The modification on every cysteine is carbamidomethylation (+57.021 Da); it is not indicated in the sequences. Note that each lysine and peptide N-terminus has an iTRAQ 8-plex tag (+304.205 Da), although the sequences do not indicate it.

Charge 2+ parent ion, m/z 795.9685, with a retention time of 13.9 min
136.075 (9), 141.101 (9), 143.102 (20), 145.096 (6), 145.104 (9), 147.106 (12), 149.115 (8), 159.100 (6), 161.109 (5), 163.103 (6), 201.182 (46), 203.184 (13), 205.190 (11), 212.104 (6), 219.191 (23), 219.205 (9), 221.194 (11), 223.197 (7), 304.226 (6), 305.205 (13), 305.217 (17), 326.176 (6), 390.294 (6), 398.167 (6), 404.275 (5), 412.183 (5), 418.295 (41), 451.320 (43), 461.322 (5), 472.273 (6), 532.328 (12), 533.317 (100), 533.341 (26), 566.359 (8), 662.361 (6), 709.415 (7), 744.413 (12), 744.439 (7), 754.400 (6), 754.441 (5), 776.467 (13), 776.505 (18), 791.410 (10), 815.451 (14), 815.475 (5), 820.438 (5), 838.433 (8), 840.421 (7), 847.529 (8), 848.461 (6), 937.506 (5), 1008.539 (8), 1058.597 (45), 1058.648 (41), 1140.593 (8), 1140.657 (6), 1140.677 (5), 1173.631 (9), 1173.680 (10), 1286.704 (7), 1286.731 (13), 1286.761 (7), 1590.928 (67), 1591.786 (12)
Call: IDPNAPLDK (0.99)
PTMs: only the fixed ones
Calculated monoisotopic mass: 1589.9238 Da
Error: -0.9 ppm
Explained intensity: 35%
Bond coverage: 5 of 8
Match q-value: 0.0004
Neutral mass: 1589.922 Da
Stretches of unproven order: P3-N4, P6-D8
Peak identities:
m/z 390.294: a1
m/z 398.167: int DPNA
m/z 418.295: b1
m/z 451.320: y1
m/z 472.273: y6-H2O++
m/z 533.317: b2
m/z 744.413: b4
m/z 776.467: y4
m/z 815.451: b5
m/z 847.529: y5
m/z 1008.539: b7-NH3
m/z 1058.597: y7
m/z 1140.593: b8
m/z 1173.631: y8

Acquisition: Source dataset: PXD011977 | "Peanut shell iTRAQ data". Source species: Arachis hypogaea. Conditions of this sample: run type: fraction series; material: shell; extract: high-pH reversed-phase peptide fraction; itraq channels: mixed treatment conditions. enzyme=trypsin. Run on TripleTOF 5600.